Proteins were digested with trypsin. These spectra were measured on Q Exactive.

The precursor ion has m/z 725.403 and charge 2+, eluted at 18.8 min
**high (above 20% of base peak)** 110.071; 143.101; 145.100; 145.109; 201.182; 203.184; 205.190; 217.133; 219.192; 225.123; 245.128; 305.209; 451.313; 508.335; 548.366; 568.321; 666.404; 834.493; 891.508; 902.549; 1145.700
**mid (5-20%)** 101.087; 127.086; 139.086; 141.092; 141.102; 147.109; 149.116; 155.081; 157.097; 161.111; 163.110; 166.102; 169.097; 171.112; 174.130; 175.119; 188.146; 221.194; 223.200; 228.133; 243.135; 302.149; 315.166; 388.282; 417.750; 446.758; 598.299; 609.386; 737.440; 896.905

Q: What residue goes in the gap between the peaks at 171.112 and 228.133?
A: Subtraction gives 57.021, which matches the residue mass of glycine (G) (57.021).

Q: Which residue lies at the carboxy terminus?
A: It is lysine (K).

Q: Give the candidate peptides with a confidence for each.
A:
1) LGGSPFGPAGTGK[iTRAQ8plex] - very high

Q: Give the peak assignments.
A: 834.49 [y6], 666.40 [y4], 891.51 [y7], 451.31 [y1], 568.32 [y9(2+)], 305.21 [intact tag], 508.34 [y2], 737.44 [y5], 228.13 [b3], 171.11 [b2], 609.39 [y3], 598.30 [b7-H2O], 417.75 [y6(2+)], 302.15 [internal PFG], 315.17 [b4]

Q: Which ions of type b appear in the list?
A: b2, b3 and b4.

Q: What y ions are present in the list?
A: y1, y2, y3, y4, y5, y6, y7 and y9.

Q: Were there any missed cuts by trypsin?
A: It has none.

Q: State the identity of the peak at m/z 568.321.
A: Identity of m/z 568.321: y9(2+) - the last 9 residues (PFGPAGTGK), charge 2+.